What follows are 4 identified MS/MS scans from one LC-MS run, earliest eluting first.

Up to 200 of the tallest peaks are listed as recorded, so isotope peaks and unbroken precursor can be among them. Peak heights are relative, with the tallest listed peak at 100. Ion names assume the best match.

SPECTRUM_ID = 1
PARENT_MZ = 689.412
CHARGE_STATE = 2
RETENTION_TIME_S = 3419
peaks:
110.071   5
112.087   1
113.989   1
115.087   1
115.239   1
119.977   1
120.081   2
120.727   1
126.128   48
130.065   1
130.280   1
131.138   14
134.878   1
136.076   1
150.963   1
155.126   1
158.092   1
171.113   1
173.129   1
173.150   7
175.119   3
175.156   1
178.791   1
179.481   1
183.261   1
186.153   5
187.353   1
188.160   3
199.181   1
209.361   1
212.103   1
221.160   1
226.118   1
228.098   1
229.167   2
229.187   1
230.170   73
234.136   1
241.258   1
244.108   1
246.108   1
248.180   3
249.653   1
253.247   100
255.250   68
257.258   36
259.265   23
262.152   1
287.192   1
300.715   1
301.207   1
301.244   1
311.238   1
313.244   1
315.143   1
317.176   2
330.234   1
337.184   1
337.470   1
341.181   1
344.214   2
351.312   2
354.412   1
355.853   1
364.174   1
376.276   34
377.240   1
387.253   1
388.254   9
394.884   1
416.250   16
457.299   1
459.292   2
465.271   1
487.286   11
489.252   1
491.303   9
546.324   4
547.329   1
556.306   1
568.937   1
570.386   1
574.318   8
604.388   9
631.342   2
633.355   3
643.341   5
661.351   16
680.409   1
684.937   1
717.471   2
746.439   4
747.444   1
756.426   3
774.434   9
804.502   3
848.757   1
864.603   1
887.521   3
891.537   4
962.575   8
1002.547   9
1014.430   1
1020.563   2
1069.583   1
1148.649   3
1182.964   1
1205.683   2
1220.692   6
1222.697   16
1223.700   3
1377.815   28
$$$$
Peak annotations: 376.28 = y1 +K[TMT6plex]; 491.30 = y2 +D; 604.39 = y3 +I; 717.47 = y4 +I; 804.50 = y5 +S; 891.54 = y6 +S; 962.58 = y7 +A; 416.25 = b1 +[TMT6plex]-W; 487.29 = b2 +A; 574.32 = b3 +S; 661.35 = b4 +S; 774.43 = b5 +I; 887.52 = b6 +I; 1002.55 = b7 +D; 556.31 = b3-H2O; 643.34 = b4-H2O; 756.43 = b5-H2O; 388.25 = a1; 459.29 = a2; 546.32 = a3; 633.36 = a4; 746.44 = a5; 680.41 = parent-H2O^2; 1377.82 = parent; 228.10 = int. ASS-H2O; 246.11 = int. ASS; 230.17 = whole tag; 126.13 = tag reporter; 131.14 = tag reporter; 547.33 = a3 isotope; 747.44 = a5 isotope
Candidate: [TMT6plex]-WASSIIDK[TMT6plex], firm
Elemental formula: C58[13C]8H106N12[15N]2O17; Theoretical neutral mass: 1376.8069 Da; Source protein: Sucrose-phosphate synthase (KIW84_041248, A0A9D4X7K4)

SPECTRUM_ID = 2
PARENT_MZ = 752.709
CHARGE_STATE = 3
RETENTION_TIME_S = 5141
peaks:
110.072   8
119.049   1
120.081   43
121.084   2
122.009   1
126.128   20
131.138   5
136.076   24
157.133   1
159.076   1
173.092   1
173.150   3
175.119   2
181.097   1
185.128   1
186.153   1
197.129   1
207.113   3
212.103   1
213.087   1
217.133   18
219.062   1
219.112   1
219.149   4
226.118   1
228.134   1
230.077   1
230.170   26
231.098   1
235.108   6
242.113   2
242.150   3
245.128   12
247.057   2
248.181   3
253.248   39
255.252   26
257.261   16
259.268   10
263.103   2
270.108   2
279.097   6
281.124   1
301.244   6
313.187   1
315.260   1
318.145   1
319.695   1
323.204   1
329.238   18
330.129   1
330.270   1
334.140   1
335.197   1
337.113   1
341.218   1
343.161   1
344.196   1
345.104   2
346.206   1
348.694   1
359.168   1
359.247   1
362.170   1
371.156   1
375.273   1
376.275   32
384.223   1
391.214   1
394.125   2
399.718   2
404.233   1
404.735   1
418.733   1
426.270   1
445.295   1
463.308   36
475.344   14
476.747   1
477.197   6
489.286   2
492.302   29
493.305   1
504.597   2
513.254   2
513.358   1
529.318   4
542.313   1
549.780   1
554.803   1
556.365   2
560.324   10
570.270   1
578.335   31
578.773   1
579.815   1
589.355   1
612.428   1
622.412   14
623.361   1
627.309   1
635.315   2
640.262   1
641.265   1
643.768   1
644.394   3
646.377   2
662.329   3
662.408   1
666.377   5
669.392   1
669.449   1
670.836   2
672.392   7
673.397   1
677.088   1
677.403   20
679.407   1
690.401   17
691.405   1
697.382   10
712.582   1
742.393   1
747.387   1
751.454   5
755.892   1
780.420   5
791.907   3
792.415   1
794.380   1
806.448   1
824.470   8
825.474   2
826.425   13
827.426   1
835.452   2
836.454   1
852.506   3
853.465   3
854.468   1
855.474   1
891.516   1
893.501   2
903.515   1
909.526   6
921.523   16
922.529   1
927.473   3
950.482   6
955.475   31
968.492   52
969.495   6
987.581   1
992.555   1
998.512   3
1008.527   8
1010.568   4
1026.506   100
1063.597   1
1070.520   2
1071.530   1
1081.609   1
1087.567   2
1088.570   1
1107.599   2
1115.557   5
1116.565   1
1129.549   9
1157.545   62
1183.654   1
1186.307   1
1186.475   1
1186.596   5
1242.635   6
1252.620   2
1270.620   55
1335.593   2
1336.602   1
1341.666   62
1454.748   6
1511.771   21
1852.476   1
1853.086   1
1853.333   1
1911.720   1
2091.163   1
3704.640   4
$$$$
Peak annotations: 376.28 = y1 +K[+229.1629]; 463.31 = y2 +S; 578.34 = y3 +D; 677.40 = y4 +V; 824.47 = y5 +F; 921.52 = y6 +P; 1070.52 = y7 +C[+45.9877]; 329.24 = b1 +[+229.1629]-V; 492.30 = b2 +Y; 589.36 = b3 +P; 690.40 = b4 +T; 853.47 = b5 +Y; 968.49 = b6 +D; 1115.56 = b7 +F; 1186.60 = b8 +A; 1335.59 = b9 +C[+45.9877]; 359.25 = y1-NH3; 445.30 = y2-H2O; 560.32 = y3-H2O; 903.52 = y6-H2O; 1270.62 = y9-H2O; 672.39 = b4-H2O; 835.45 = b5-H2O; 950.48 = b6-H2O; 301.24 = a1; 662.41 = a4; 825.47 = a5; 1087.57 = a7; 334.14 = int. DFA; 344.20 = int. PFV; 362.17 = int. YPT; 394.13 = int. C[+45.9877]PF; 477.20 = int. PTYD; 120.08 = immonium F; 136.08 = immonium Y; 230.17 = whole tag; 126.13 = tag reporter; 131.14 = tag reporter; 121.08 = immonium F isotope; 493.31 = b2 isotope; 673.40 = b4-H2O isotope; 691.41 = b4 isotope; 836.45 = b5-H2O isotope; 854.47 = b5 isotope; 922.53 = y6 isotope; 969.50 = b6 isotope; 1071.53 = y7 isotope; 1088.57 = a7 isotope; 1116.57 = b7 isotope; 1336.60 = b9 isotope
Candidate: [+229.1629]-VYPTYDFAC[+45.9877]PFVDSK[+229.1629], good
Source protein: glutamate--tRNA ligase (KIW84_064246, A0A9D4WDU0)
Further peaks fit a co-eluting peptide: [TMT6plex]-SATAHEEAMLAIGALAYATGTEFVK[TMT6plex] (4+), giving 475.34 = y2; 489.29 = b3; 622.41 = y3; 697.38 = b5; 751.45 = y4; 826.43 = b6; 852.51 = y5; 909.53 = y6; 1010.57 = y7; 1026.51 = b8; 1081.61 = y8; 1157.55 = b9; 1341.67 = b11; 1454.75 = b12; 1511.77 = b13

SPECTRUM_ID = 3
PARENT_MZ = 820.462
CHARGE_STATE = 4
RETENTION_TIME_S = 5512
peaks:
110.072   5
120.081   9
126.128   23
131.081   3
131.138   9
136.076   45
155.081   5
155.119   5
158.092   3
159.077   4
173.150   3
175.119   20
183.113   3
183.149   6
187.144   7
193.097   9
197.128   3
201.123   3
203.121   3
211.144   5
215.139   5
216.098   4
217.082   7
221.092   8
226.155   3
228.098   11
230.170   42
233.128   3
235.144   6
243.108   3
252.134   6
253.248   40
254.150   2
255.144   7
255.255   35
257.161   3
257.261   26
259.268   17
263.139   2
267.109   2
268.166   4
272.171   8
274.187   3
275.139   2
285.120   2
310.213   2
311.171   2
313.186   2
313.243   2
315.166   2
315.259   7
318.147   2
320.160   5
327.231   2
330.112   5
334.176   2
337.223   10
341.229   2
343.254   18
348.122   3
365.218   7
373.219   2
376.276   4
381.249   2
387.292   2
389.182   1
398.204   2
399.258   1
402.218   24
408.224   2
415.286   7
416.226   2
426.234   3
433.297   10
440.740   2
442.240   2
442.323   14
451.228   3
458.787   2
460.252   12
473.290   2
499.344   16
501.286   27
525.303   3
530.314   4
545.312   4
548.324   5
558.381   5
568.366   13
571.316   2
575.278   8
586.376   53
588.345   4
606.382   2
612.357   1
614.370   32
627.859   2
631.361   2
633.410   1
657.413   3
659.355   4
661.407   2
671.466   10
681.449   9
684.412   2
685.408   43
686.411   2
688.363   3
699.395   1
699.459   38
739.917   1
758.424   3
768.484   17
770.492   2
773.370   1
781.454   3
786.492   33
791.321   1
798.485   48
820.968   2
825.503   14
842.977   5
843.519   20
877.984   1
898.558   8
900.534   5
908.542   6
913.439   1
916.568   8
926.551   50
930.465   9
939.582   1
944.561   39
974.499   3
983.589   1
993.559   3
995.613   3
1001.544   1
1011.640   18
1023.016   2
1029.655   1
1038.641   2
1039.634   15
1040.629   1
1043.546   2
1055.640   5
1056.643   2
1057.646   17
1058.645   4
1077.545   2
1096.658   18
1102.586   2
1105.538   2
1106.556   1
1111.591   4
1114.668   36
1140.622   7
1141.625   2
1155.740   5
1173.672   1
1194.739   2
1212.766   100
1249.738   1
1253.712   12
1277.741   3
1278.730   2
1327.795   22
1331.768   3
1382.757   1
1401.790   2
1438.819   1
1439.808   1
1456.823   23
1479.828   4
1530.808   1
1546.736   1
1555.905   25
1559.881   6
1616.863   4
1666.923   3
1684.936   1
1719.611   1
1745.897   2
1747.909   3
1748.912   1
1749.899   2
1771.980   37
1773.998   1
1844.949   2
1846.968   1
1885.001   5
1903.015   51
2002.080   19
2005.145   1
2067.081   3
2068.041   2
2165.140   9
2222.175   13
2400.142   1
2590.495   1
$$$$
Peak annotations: 175.12 = y1 +R; 274.19 = y2 +V; 588.35 = y5 +SQV; 798.49 = y7 +PL; 1155.74 = y8 +K[TMT6plex]; 1212.77 = y9 +G; 1327.80 = y10 +D; 1456.82 = y11 +E; 1555.91 = y12 +V; 1684.94 = y13 +E; 842.98 = y13^2; 1771.98 = y14 +S; 1903.02 = y15 +M; 2002.08 = y16 +V; 1001.54 = y16^2; 2165.14 = y17 +Y; 2222.18 = y18 +G; 1111.59 = y18^2; 343.25 = b1 +[TMT6plex]-I; 442.32 = b2 +V; 499.34 = b3 +G; 586.38 = b4 +S; 699.46 = b5 +L; 786.49 = b6 +S; 843.52 = b7 +G; 944.56 = b8 +T; 1057.65 = b9 +L; 1114.67 = b10 +G; 1277.74 = b11 +Y; 158.09 = y1-NH3; 257.16 = y2-NH3; 571.32 = y5-NH3; 684.41 = y6-NH3; 781.45 = y7-NH3; 1194.74 = y9-H2O; 1438.82 = y11-H2O; 1439.81 = y11-NH3; 1666.92 = y13-H2O; 877.98 = y14-NH3^2; 1885.00 = y15-H2O; 1102.59 = y18-H2O^2; 568.37 = b4-H2O; 681.45 = b5-H2O; 768.48 = b6-H2O; 825.50 = b7-H2O; 926.55 = b8-H2O; 1039.63 = b9-H2O; 1096.66 = b10-H2O; 315.26 = a1; 558.38 = a4; 671.47 = a5; 916.57 = a8; 1029.66 = a9; 1249.74 = a11; 131.08 = int. GT-CO; 159.08 = int. GT; 183.11 = int. SL-H2O; 183.15 = int. PL-CO; 187.14 = int. TL-CO; 193.10 = int. GY-CO; 197.13 = int. TL-H2O; 201.12 = int. SL; 211.14 = int. PL; 215.14 = int. TL; 216.10 = int. SQ; 217.08 = int. SE; 221.09 = int. GY; 235.14 = int. YV-CO; 263.14 = int. YV; 315.17 = int. SQV; 318.15 = int. VMS; 320.16 = int. GYV; 330.11 = int. MSE-H2O; 334.18 = int. LGY; 348.12 = int. MSE; 387.29 = int. GK[TMT6plex]-CO; 415.29 = int. GK[TMT6plex]; 426.23 = int. PLSQ; 525.30 = int. PLSQV; 530.31 = int. DGK[TMT6plex]; 659.36 = int. EDGK[TMT6plex]; 136.08 = immonium Y; 230.17 = whole tag; 126.13 = tag reporter; 131.14 = tag reporter; 1040.63 = b9-H2O isotope; 1058.65 = b9 isotope
Candidate: [TMT6plex]-IVGSLSGTLGYVMSEVEDGK[TMT6plex]PLSQVVR, firm
Elemental formula: C139[13C]8H246N34[15N]2O45S; Theoretical neutral mass: 3277.7998 Da; Source protein: Homoserine dehydrogenase (KIW84_053268, A0A9D4WQ07)

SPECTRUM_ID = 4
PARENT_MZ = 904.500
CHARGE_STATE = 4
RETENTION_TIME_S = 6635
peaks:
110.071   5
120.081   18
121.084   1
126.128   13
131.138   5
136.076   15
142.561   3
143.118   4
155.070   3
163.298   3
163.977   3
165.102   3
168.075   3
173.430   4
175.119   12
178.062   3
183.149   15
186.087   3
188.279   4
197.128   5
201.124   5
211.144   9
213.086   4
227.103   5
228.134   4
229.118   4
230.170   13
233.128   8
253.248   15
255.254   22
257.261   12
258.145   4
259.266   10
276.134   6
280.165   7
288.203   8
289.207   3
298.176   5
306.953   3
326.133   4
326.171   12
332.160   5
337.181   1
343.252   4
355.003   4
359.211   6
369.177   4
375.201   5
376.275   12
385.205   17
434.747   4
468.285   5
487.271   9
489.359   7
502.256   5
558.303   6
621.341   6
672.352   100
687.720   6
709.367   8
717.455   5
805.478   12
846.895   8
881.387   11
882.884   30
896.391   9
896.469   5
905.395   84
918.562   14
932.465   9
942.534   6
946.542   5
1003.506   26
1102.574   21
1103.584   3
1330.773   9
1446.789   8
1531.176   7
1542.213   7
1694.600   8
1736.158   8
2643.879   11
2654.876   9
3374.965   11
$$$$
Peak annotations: 175.12 = y1 +R; 288.20 = y2 +I; 805.48 = y7; 918.56 = y8 +I; 359.21 = b1 +[TMT6plex]-E; 487.27 = b2 +Q; 558.30 = b3 +A; 672.35 = b4 +N; 932.47 = b6 +PY; 1003.51 = b7 +A; 1102.57 = b8 +V; 258.15 = int. SLG; 280.17 = int. PIS-H2O; 298.18 = int. PIS; 326.17 = int. PLD; 332.16 = int. PYA; 375.20 = int. FQV; 468.29 = int. PISLG; 120.08 = immonium F; 136.08 = immonium Y; 230.17 = whole tag; 126.13 = tag reporter; 131.14 = tag reporter; 121.08 = immonium F isotope; 289.21 = y2 isotope; 1103.58 = b8 isotope
Candidate: [TMT6plex]-EQANPYAVPISLGIFQVLDSPLDITTTTIIR, good
Elemental formula: C162[13C]4H269N38[15N]O50; Theoretical neutral mass: 3613.9810 Da; Source protein: Ethanolamine-phosphate cytidylyltransferase (KIW84_033847, A0A9D4XZ43)

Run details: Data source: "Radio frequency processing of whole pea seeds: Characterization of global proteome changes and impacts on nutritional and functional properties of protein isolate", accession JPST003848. Sample source (organism): Lathyrus oleraceus subsp. oleraceus. Digestion of the proteins employed trypsin. The peptides were measured on Q Exactive.